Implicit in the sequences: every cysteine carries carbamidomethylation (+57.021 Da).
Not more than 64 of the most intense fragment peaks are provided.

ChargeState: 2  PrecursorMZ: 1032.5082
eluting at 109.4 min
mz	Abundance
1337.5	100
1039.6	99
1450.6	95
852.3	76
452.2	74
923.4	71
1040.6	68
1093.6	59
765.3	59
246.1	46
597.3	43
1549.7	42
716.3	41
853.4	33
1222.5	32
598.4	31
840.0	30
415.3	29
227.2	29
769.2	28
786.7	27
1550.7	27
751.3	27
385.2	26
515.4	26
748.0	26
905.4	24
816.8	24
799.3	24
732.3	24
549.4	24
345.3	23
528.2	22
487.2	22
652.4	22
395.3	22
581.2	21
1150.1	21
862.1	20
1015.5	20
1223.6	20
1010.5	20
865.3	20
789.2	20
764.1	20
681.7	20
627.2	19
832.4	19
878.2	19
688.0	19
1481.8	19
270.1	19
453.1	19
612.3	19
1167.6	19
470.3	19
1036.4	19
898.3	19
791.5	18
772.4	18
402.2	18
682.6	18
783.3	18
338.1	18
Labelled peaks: 338.1: y2 +YR, 452.2: y3 +N, 765.3: y6 +PTD, 852.3: y7 +S, 923.4: y8 +A, 1036.4: y9 +L, 1093.6: y10 +G, 1222.5: y11 +E, 612.3: y11^2, 1337.5: y12 +D, 1450.6: y13 +L, 1549.7: y14 +V, 832.4: y15^2 +I, 246.1: b2 +MN, 345.3: b3 +V, 402.2: b4 +G, 905.4: y8-H2O, 385.2: b4-NH3, 597.3: b6-NH3, 1010.5: b10-H2O, 487.2: a5, 453.1: y3 13C, 853.4: y7 13C, 1223.6: y11 13C, 1550.7: y14 13C
Sequences that fit:
* MNVGIVLDEGLASPTDNYR	confident
Mods: none
Molecular formula: C88H142N24O31S
Precursor error: +1.2 ppm
Backbone bonds with an ion: 14 of 18
Source protein: N-acyl-aliphatic-L-amino acid amidohydrolase (LOC543751, A0A3Q7EV39)
Observed mass: 2063.002 Da

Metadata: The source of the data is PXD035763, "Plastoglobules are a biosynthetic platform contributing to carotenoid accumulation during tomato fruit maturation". Sample from Solanum lycopersicum. Recorded for this sample: strain: Micro-Tom; material: fruit plastoglobules. Protease for the digest: trypsin. The instrument was Orbitrap Exploris 480. The fragment scans are low resolution (about ±0.5 m/z).